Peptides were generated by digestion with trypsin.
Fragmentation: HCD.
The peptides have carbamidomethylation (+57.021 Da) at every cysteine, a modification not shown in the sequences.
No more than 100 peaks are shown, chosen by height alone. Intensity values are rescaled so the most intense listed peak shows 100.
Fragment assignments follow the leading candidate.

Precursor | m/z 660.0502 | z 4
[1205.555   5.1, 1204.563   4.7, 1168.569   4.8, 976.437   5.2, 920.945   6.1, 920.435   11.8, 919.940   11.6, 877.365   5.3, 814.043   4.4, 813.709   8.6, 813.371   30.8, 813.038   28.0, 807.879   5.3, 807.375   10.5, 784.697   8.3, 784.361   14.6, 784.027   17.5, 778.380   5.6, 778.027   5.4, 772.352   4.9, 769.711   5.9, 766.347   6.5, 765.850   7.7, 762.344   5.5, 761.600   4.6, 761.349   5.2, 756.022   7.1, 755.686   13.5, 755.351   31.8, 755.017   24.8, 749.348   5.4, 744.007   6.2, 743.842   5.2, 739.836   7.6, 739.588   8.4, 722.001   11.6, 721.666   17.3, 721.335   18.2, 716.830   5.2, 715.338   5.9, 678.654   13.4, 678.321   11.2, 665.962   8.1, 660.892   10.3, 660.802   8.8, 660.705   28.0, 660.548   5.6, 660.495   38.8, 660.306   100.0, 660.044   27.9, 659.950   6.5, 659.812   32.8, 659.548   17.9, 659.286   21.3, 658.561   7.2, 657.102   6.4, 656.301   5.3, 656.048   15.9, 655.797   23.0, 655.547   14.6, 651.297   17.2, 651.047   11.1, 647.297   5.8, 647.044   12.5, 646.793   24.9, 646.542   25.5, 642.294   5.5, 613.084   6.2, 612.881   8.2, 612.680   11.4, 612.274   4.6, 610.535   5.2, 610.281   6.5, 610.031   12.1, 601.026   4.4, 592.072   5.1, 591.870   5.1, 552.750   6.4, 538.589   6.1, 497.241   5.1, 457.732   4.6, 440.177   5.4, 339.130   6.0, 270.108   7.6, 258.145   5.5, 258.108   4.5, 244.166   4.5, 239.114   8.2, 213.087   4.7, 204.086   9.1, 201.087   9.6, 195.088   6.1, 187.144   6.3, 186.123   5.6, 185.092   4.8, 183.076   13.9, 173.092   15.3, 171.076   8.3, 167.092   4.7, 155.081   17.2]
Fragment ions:
- 1204.563: y10
- 715.338: y12^2
- 807.375: y14^2
- 538.589: y14^3
- 919.940: y17^2
- 678.321: y19^3
- 721.335: y20^3
- 755.017: y21^3
- 784.027: y22^3
- 813.038: y23^3
- 610.031: y23^4
- 201.087: b2
- 258.145: y2-17
- 183.076: b2-18
- 270.108: b3-18
- 173.092: a2
- 655.547: prec-18^4
- 655.797: prec-17^4
- 610.281: y23^4 iso1
- 610.535: y23^4 iso2
- 656.048: prec-17^4 iso1
- 656.301: prec-17^4 iso2
- 678.654: y19^3 iso1
- 721.666: y20^3 iso1
- 722.001: y20^3 iso2
- 755.351: y21^3 iso1
- 755.686: y21^3 iso2
- 756.022: y21^3 iso3
- 784.361: y22^3 iso1
- 784.697: y22^3 iso2
- 807.879: y14^2 iso1
- 813.371: y23^3 iso1
- 813.709: y23^3 iso2
- 814.043: y23^3 iso3
- 920.435: y17^2 iso1
Top candidate: EASSTEGHPGAPSPQHTDQTEAFQK
Estimated probability: 99%
Other possibilities: none
Elemental formula: C110H165N33O43
Error: -0.8 ppm
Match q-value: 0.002
Measured neutral mass: 2636.172 Da
Residues the ladder does not order: E1-A2, G7-H8, P9-A11, P12-S13, P14-Q15, H16-K25